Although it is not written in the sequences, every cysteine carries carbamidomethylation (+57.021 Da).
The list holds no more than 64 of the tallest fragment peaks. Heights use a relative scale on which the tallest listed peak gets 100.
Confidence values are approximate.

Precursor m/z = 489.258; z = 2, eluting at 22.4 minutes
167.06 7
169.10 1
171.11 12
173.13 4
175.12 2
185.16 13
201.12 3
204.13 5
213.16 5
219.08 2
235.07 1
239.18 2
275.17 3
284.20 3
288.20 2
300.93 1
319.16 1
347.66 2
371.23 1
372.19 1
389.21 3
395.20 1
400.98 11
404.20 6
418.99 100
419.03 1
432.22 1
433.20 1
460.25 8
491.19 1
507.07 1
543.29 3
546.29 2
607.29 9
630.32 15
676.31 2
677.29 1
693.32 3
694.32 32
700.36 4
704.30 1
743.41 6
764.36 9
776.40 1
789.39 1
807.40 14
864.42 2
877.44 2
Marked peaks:
ion	m/z
y2	204.13
y3	275.17
y4	389.21
y5	460.25
y6	607.29
y7	694.32
y7++	347.66
y8	807.40
y8++	404.20
b2	171.11
b3	284.20
b4	371.23
y4-NH3	372.19
y6-CH4SO	543.29
y7-CH4SO	630.32
y7-H2O	676.31
y7-NH3	677.29
y8-CH4SO	743.41
y8-H2O	789.39
y8-H2O++	395.20
Best match: GLLSM[+15.9949]ANAGK
Posterior probability: 0.99
Mods: oxidation on M5
Chemical formula: C40H72N12O14S
Monoisotopic mass: 976.5012 Da
Backbone bonds with an ion: 7 of 9
Measured neutral mass: 976.501 Da
Order not fixed by the main ion series: G1-L2, G9-K10

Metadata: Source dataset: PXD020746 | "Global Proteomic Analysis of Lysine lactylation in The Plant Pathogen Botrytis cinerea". Protein digestion was performed with trypsin. Note that the data were acquired on Q Exactive HF with HCD fragmentation.